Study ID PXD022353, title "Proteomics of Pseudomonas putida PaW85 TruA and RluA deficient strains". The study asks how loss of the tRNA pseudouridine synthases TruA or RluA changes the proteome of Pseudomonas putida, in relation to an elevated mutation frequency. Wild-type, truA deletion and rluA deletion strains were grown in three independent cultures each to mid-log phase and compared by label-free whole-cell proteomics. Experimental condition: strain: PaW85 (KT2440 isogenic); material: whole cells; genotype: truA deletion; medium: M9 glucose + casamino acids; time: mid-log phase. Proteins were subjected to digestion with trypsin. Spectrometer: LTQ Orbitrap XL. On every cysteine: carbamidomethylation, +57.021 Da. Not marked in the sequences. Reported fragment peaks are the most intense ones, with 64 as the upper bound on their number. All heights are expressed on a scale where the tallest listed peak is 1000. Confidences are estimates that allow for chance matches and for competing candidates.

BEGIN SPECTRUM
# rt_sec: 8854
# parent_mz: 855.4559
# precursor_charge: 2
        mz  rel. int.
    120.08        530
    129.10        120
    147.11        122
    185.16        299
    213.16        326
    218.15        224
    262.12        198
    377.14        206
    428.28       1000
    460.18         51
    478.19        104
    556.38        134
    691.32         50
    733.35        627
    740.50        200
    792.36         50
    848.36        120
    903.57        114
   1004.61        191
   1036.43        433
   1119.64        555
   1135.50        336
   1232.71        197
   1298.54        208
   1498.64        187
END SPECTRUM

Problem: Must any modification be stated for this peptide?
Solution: No.

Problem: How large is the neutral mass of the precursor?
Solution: The expression (m/z − 1.00728) × 2 evaluates to 1708.897 Da.

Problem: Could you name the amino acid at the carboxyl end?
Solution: The residue is lysine (K).

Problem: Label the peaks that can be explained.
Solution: imm(F) at 120.08, y1-H2O at 129.10, y1 at 147.11, y2 at 218.15, b2 at 262.12, b3 at 377.14, y4 at 428.28, b4-H2O at 460.18, b4 at 478.19, y5 at 556.38, y7 at 740.50, y8 at 903.57, y9 at 1004.61, y10 at 1119.64, y11 at 1232.71

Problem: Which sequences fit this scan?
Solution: FNDTLDTYALKPLAK
Probability: 0.99
Close rivals: nothing close

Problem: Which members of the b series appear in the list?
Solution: b2, b3 and b4.

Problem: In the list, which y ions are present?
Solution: y1, y2, y4, y5, y7, y8, y9, y10 and y11.